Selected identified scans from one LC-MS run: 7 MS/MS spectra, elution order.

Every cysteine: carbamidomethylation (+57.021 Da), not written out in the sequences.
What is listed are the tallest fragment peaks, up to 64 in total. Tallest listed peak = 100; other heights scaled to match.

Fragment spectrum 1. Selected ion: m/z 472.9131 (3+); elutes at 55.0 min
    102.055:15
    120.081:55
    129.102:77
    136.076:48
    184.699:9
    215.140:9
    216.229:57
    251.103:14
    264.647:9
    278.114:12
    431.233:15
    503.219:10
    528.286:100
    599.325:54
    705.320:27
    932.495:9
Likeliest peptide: YNIENALAPQQR (0.90)
Error: +1.2 ppm
Residues the ladder does not order: Y1-N2, I3-A6, Q10-R12
Matched peaks:
* 102.055 = immonium E
* 136.076 = immonium Y
* 264.647 = y4²⁺
* 278.114 = b2
* 431.233 = y3
* 503.219 = b4-NH3
* 528.286 = y4
* 599.325 = y5
* 705.320 = b6

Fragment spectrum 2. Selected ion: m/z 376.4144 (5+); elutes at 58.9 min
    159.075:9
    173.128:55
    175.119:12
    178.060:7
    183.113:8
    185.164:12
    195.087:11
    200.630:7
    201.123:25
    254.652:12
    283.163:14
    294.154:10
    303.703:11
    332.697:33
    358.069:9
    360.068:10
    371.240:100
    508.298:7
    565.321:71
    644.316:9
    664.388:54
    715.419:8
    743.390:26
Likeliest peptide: AKDIDTVISASIVGHPVR (0.90)
Error: -0.8 ppm
Residues the ladder does not order: A1-V7, I8-I12, P16-V17
Matched peaks:
* 159.075 = int(SA)
* 173.128 = int(TV-CO)
* 175.119 = y1
* 183.113 = b2-NH3
* 195.087 = int(GH)
* 201.123 = int(TV)
* 254.652 = y4²⁺
* 283.163 = y5²⁺
* 294.154 = int(VGH)
* 332.697 = y6²⁺
* 371.240 = y3
* 508.298 = y4
* 565.321 = y5
* 664.388 = y6
* 743.390 = b7

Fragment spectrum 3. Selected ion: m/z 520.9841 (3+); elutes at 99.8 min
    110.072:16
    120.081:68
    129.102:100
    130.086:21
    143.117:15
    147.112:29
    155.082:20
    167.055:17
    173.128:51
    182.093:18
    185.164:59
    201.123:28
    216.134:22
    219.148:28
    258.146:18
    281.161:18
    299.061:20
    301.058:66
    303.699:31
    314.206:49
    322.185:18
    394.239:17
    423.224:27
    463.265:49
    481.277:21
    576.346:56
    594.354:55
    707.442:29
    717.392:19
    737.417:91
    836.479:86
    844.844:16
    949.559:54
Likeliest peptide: QAVLSLLVSKVFEK (0.90)
Error: +1.1 ppm
Residues the ladder does not order: Q1-L6, S9-V11, F12-E13
Matched peaks:
* 120.081 = immonium F
* 129.102 = y1-H2O
* 130.086 = y1-NH3
* 147.112 = y1
* 173.128 = int(LS-CO)
* 182.093 = b2-H2O
* 201.123 = int(LS)
* 216.134 = int(SK)
* 258.146 = y2-H2O
* 281.161 = b3-H2O
* 314.206 = int(LSL)
* 394.239 = b4-H2O
* 423.224 = y3
* 481.277 = b5-H2O
* 594.354 = b6-H2O
* 707.442 = b7-H2O
* 737.417 = y6
* 836.479 = y7
* 949.559 = y8

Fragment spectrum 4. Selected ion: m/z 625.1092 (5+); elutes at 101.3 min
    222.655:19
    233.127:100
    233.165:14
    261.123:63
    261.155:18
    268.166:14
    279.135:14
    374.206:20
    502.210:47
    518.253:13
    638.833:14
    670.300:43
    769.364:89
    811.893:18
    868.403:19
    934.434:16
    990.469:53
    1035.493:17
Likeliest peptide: TGDLDPAVIPYLMDNTEDFKTPEDIRR (0.90)
Error: +0.7 ppm
Residues the ladder does not order: T1-D5, P6-A7, I9-Y11, L12-M13, D14-E17, D18-D24, I25-R27
Matched peaks:
* 222.655 = y3²⁺
* 233.127 = int(PY-CO)
* 261.123 = int(PY)
* 374.206 = int(IPY)
* 502.210 = b5
* 638.833 = y10²⁺
* 670.300 = b7
* 769.364 = b8
* 868.403 = y14²⁺
* 990.469 = y16²⁺

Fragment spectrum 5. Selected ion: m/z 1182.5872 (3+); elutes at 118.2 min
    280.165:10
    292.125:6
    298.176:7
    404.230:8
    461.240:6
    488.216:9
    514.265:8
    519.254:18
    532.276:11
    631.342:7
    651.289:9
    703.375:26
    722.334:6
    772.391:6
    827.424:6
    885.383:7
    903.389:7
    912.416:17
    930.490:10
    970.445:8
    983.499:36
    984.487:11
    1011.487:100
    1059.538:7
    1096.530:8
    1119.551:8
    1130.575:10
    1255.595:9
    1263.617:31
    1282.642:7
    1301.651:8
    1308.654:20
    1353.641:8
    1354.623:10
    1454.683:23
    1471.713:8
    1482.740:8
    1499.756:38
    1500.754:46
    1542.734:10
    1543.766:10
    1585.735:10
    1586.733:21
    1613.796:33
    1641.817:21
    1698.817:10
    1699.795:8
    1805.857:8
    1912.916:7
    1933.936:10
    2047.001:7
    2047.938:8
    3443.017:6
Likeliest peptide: RTYTEGFGVPSLYAVYQNPTGNAENIALDWAK (0.90)
Error: +3.8 ppm
Residues the ladder does not order: R1-G8, P10-L12, Y16-Q17, P19-T20, G21-N22, N25-I26, A27-L28, W30-K32
Matched peaks:
* 280.165 = int(PSL-H2O)
* 298.176 = int(PSL)
* 404.230 = y3
* 461.240 = int(PSLY)
* 519.254 = y4
* 532.276 = int(PSLYA)
* 631.342 = int(PSLYAV)
* 703.375 = y6
* 912.416 = b8
* 930.490 = y8
* 1011.487 = b9
* 1059.538 = y9
* 1119.551 = y20²⁺
* 1130.575 = y10
* 1301.651 = y12
* 1308.654 = b12
* 1454.683 = b13-NH3
* 1471.713 = b13
* 1482.740 = y14-NH3
* 1499.756 = y14
* 1500.754 = y14 iso1
* 1542.734 = b14
* 1613.796 = y15
* 1641.817 = b15
* 2047.001 = b18

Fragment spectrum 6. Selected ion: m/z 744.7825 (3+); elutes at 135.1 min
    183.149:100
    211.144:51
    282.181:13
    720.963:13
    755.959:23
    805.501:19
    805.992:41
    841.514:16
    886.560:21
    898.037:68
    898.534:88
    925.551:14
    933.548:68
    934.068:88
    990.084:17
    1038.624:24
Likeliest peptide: GVPLANAVANILNVPFVIVRR (0.90)
Error: -0.4 ppm
Residues the ladder does not order: G1-V2, N6-A7, A9-V14, P15-R21
Matched peaks:
* 282.181 = int(PLA)
* 755.959 = y13²⁺
* 805.501 = y14²⁺
* 886.560 = y7
* 898.037 = y16²⁺
* 898.534 = y16²⁺ iso1
* 933.548 = y17²⁺
* 990.084 = y18²⁺
* 1038.624 = y19²⁺

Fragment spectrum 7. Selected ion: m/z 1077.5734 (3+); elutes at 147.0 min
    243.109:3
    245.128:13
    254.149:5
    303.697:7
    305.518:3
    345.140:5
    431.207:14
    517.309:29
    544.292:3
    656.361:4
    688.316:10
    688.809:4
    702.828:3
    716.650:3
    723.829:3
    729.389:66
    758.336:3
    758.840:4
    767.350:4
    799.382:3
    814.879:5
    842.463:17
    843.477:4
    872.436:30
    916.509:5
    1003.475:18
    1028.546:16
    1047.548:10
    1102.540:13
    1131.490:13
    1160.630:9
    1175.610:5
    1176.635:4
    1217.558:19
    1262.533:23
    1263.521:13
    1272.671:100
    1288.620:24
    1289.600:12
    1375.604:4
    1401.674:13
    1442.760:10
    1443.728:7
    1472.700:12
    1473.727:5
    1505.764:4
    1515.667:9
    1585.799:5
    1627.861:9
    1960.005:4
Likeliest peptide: LGKELDLFMISQEVGQGLPFWLPDGATIR (0.90)
Error: +4.3 ppm
Residues the ladder does not order: L1-D6, L7-F8, S11-V14, G15-Q16, G17-L18, P23-D24, G25-R29
Matched peaks:
* 243.109 = int(GQG)
* 245.128 = int(MI)
* 345.140 = int(SQE)
* 431.207 = int(PFW)
* 517.309 = y5
* 544.292 = int(LPFW)
* 656.361 = b6
* 729.389 = y7
* 842.463 = y8
* 916.509 = b8
* 1028.546 = y9
* 1047.548 = b9
* 1160.630 = b10
* 1175.610 = y10
* 1272.671 = y11
* 1442.760 = y13
* 1585.799 = b14-H2O
* 1627.861 = y15
Probably co-isolated: IPGQPSDYSEGMIASLLALADVMPTGYHAAR, 3+, precursor 1077.86. Ions: y8 872.436, y9 1003.475, y10 1102.540, b11 1131.490, y11 1217.558, b12 1262.533, b13 1375.604

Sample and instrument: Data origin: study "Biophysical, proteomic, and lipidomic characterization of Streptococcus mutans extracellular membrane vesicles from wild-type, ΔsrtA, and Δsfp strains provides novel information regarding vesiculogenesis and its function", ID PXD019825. Species sampled: Streptococcus mutans serotype C. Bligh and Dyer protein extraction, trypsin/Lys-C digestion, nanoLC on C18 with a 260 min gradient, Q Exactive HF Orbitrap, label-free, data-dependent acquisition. Conditions of this sample: material: cytoplasmic membrane; medium: Terleckyj defined medium; genotype: sfp deletion. For digestion, trypsin was used. These spectra were measured on Q Exactive HF.